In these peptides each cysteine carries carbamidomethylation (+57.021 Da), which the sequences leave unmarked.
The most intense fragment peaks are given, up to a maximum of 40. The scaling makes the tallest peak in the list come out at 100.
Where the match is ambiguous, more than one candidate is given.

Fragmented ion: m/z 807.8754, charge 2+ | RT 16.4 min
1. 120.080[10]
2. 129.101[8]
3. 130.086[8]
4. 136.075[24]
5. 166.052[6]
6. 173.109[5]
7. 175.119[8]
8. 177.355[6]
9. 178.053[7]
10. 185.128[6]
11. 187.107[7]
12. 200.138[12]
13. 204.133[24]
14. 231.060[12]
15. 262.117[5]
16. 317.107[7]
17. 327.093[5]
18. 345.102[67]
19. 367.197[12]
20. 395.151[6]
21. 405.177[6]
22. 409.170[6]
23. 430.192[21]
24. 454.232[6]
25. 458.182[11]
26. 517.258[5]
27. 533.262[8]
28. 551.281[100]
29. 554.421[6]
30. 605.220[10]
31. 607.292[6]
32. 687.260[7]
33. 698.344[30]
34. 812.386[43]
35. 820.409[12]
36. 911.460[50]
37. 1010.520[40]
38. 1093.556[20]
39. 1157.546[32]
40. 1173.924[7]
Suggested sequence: DDNIM(+15.99)VVNFPSYGK 99%
PTMs: oxidation on M5
Elemental formula: C71H107N17O24S
Theoretical neutral mass: 1613.7396 Da
Matched intensity: 86%
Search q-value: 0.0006
Protein match: PDZ domain-containing protein (sort1, Q54GL5)
Organism: Dictyostelium discoideum
Observed mass: 1613.736 Da
Residues whose order the peaks leave open: G13-K14
Fragment matches:
1. 120.080[10] imm F
2. 129.101[8] y1-H2O
3. 130.086[8] y1-NH3
4. 136.075[24] imm Y
5. 166.052[6] ?
6. 173.109[5] ?
7. 175.119[8] ?
8. 177.355[6] ?
9. 178.053[7] ?
10. 185.128[6] ?
11. 187.107[7] y2-NH3
12. 200.138[12] ?
13. 204.133[24] y2
14. 231.060[12] b2
15. 262.117[5] int NF
16. 317.107[7] a3
17. 327.093[5] b3-H2O
18. 345.102[67] b3
19. 367.197[12] y3
20. 395.151[6] ?
21. 405.177[6] int PSYG
22. 409.170[6] ?
23. 430.192[21] a4
24. 454.232[6] y4
25. 458.182[11] b4
26. 517.258[5] ?
27. 533.262[8] y5-H2O
28. 551.281[100] y5
29. 554.421[6] ?
30. 605.220[10] b5
31. 607.292[6] ?
32. 687.260[7] b6-NH3
33. 698.344[30] y6
34. 812.386[43] y7
35. 820.409[12] ?
36. 911.460[50] y8
37. 1010.520[40] y9
38. 1093.556[20] y10-CH4SO
39. 1157.546[32] y10
40. 1173.924[7] ?

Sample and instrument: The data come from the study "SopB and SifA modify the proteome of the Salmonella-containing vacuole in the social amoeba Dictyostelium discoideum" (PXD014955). Organisms in this study: Dictyostelium discoideum and Salmonella enterica subsp. enterica serovar Typhimurium str. 14028S. Sample conditions: fraction: gel slice 1. The protein sample was treated with trypsin for digestion. The fragmentation method was HCD, and the measurements were made on Q Exactive.